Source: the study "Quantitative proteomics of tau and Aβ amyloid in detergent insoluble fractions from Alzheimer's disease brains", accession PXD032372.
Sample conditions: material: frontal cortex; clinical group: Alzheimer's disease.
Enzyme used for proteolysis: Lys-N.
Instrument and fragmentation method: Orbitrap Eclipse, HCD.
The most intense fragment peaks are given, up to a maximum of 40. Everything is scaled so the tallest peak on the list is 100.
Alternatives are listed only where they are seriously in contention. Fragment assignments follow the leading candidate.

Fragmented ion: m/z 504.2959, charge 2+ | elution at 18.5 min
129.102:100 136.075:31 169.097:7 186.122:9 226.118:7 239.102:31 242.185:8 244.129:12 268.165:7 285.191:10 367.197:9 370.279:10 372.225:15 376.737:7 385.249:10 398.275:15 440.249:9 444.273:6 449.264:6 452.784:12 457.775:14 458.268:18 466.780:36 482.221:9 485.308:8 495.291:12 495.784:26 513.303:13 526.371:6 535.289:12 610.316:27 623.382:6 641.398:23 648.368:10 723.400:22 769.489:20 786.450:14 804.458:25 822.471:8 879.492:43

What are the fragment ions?
y2 +YG at 239.10, y3 +K at 367.20, y4 +D at 482.22, y5 +K at 610.32, y6 +I at 723.40, y7 +V at 822.47, y8 +G at 879.49, y8^2 at 440.25, b2 +KG at 186.12, b3 +V at 285.19, b4 +I at 398.28, b5 +K at 526.37, b6 +D at 641.40, b7 +K at 769.49, b7^2 at 385.25, b8^2 +Y at 466.78, y7-18 at 804.46, b2-17 at 169.10, b3-17 at 268.17, b6-18 at 623.38, b7-17^2 at 376.74, b8-18^2 at 457.78, b8-17^2 at 458.27, a4 at 370.28, precursor-18^2 at 495.29, precursor-17^2 at 495.78, internal IK at 242.19, internal KD at 244.13, internal KDK at 372.23, internal IKDK at 485.31, internal KDKY at 535.29, imm(Y) at 136.08

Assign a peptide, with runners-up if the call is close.
KGVIKDKYG
Posterior probability: 99%
Competing matches: none in contention

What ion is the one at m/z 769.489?
m/z: 769.489 | Ion: b7 | Description: the first 7 residues (KGVIKDK), charge 1+